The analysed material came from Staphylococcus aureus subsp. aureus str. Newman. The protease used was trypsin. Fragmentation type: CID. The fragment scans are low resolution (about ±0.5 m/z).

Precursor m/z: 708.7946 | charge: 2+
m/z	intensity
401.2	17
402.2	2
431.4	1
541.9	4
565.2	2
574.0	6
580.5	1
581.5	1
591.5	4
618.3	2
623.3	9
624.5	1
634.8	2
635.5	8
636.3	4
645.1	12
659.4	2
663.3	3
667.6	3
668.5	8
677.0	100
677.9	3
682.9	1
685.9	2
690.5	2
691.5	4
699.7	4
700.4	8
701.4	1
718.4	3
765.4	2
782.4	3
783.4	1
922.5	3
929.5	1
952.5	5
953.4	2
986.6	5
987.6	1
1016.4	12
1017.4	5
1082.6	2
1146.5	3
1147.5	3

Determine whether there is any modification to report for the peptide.
Yes, as follows: carbamidomethylation on C4, oxidation on M6 and oxidation on M7.

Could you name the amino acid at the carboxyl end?
R, that is, arginine.

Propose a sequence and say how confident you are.
GNVC[+57.0215]GM[+15.9949]M[+15.9949]PHPER
Confidence in the match: secure

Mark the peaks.
401.2 (y3 +PER); 635.5 (y5 +PH); 986.6 (y8 +GM[+15.9949]M[+15.9949]); 1146.5 (y9 +C[+57.0215]); 574.0 (y9²⁺); 623.3 (y10²⁺ +V); 1016.4 (b9); 402.2 (y3+i); 636.3 (y5+i); 987.6 (y8+i); 1017.4 (b9+i); 1147.5 (y9+i)